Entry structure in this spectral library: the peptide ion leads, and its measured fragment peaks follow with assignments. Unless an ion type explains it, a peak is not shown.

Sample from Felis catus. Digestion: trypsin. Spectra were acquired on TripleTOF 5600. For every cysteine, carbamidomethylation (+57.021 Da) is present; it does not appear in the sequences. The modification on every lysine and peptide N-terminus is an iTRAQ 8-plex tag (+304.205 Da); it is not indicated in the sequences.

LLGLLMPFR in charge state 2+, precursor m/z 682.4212
    (104.0532 | 72) (imm(M))
    (158.0940 | 46) (y1-NH3)
    (175.1192 | 222) (y1)
    (284.1979 | 84) (int. LGL)
    (390.2985 | 68) (a1)
    (402.2076 | 283) (y3-NH3)
    (418.2886 | 516) (b1)
    (419.2416 | 122) (y3)
    (531.3823 | 139) (b2)
    (533.2511 | 43) (y4-NH3)
    (588.4008 | 91) (b3)
    (663.3658 | 90) (y5)
    (673.4861 | 41) (a4)
    (701.4772 | 96) (b4)
    (814.5775 | 98) (b5)
    (833.4633 | 324) (y7)
    (946.5449 | 389) (y8)
    (1363.8402 | 1000) (prec)
Confidence in the match: 0.99

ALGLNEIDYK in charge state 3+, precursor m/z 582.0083
    (136.0772 | 691) (imm(Y))
    (305.2117 | 388) (cleaved tag)
    (348.2513 | 103) (a1)
    (376.2473 | 816) (b1)
    (451.3143 | 1000) (y1)
    (461.3390 | 93) (a2)
    (489.3348 | 436) (b2)
    (546.3514 | 929) (b3)
    (614.3762 | 376) (y2)
    (659.4434 | 276) (b4)
    (729.4061 | 483) (y3)
    (773.4781 | 423) (b5)
    (842.4851 | 42) (y4)
    (874.5261 | 64) (a6)
    (902.5245 | 64) (b6)
Confidence in the match: 0.90

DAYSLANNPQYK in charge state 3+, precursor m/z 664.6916
    (136.0757 | 1000) (imm(Y))
    (305.2150 | 187) (cleaved tag)
    (420.2403 | 449) (b1)
    (433.3049 | 175) (y1-H2O)
    (451.3163 | 549) (y1)
    (491.2818 | 331) (b2)
    (614.3833 | 300) (y2)
    (723.3635 | 145) (b4-H2O)
    (742.3880 | 175) (y10-H2O²⁺)
    (836.4333 | 113) (b5-H2O)
    (839.4841 | 222) (y4)
    (854.4664 | 147) (b5)
    (1039.5311 | 158) (b7)
Confidence in the match: 0.99

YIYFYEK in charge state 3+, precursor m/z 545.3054
    (102.0555 | 20) (imm(E))
    (136.0758 | 1000) (imm(Y))
    (265.1186 | 46) (int. YE-CO)
    (293.1130 | 22) (int. YE)
    (305.2108 | 132) (cleaved tag)
    (440.2800 | 175) (a1)
    (451.3138 | 270) (y1)
    (468.2732 | 933) (b1)
    (553.3613 | 107) (a2)
    (562.3414 | 64) (y2-H2O)
    (580.3568 | 198) (y2)
    (581.3585 | 605) (b2)
    (716.4187 | 89) (a3)
    (743.4197 | 87) (y3)
    (744.4179 | 383) (b3)
    (890.4816 | 32) (y4)
    (891.4944 | 57) (b4)
Confidence in the match: 0.99

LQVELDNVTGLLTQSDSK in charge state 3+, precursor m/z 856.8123
    (305.2119 | 191) (cleaved tag)
    (358.1618 | 36) (int. ELD)
    (385.2462 | 45) (int. TGLL)
    (390.3006 | 64) (a1)
    (418.2951 | 739) (b1)
    (451.3169 | 288) (y1)
    (472.2058 | 48) (int. ELDN)
    (518.3586 | 80) (a2)
    (538.3478 | 747) (y2)
    (546.3529 | 1000) (b2)
    (617.4267 | 100) (a3)
    (635.3647 | 39) (y3-H2O)
    (645.4252 | 61) (b3)
    (653.3745 | 294) (y3)
    (722.3954 | 52) (y4-H2O)
    (740.4066 | 714) (y4)
    (746.4712 | 66) (a4)
    (774.4689 | 114) (b4)
    (850.4572 | 48) (y5-H2O)
    (851.4410 | 217) (y5-NH3)
    (868.4650 | 241) (y5)
    (887.5490 | 503) (b5)
    (969.5119 | 590) (y6)
    (984.5565 | 41) (b6-H2O)
    (1002.5741 | 820) (b6)
    (1064.5791 | 40) (y7-H2O)
    (1082.5990 | 195) (y7)
    (1088.6182 | 49) (a7)
    (1098.6057 | 47) (b7-H2O)
    (1099.5911 | 48) (b7-NH3)
    (1116.6222 | 120) (b7)
    (1187.6843 | 53) (a8)
    (1197.6821 | 52) (b8-H2O)
    (1215.6901 | 826) (b8)
    (1252.6936 | 65) (y9)
    (1298.7272 | 169) (b9-H2O)
    (1316.7361 | 88) (b9)
    (1353.7458 | 46) (y10)
    (1355.7482 | 91) (b10-H2O)
    (1373.7532 | 387) (b10)
    (1486.8320 | 59) (b11)
Confidence in the match: 0.99